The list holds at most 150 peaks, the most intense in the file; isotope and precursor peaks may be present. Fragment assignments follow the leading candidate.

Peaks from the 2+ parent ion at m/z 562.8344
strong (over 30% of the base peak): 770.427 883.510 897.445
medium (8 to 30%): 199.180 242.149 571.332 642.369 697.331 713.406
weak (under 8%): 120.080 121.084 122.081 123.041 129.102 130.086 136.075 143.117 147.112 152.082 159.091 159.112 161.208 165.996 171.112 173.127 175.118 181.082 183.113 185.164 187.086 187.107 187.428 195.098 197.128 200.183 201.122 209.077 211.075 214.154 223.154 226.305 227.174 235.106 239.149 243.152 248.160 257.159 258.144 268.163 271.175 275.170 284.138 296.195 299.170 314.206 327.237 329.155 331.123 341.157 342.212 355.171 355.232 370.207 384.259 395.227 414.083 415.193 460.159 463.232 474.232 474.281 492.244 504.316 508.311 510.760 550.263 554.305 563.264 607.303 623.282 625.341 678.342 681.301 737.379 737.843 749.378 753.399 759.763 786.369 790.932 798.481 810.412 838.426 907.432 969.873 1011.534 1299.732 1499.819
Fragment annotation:
y1: 175.118
y3: 474.281
y4: 571.332
y5: 642.369
y6: 713.406
y7: 770.427
y8: 883.510
b3: 242.149
b4: 355.232
y2-NH3: 271.175
y4-NH3: 554.305
y5-NH3: 625.341
y7-NH3: 753.399
a3: 214.154
a4: 327.237
int(GI-CO): 143.117
int(GI): 171.112
int(II-CO): 199.180
int(II): 227.174
int(PW): 284.138
imm. W: 159.091
int(II-CO)+i: 200.183
b3+i: 243.152
Ranking:
1) AGIIGAAPWIR (prob. 99%)
Chemical formula: C53H85N15O12
Error: +3.6 ppm
Intensity explained: 65%
Bonds covered: 7 of 10
Measured neutral mass: 1123.654 Da

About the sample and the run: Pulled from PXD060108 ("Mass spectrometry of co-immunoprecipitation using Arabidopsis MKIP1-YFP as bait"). Sample from Arabidopsis thaliana. Digest: trypsin. Run on Q Exactive. Charge deconvolution was applied to those fragments whose charge was readable.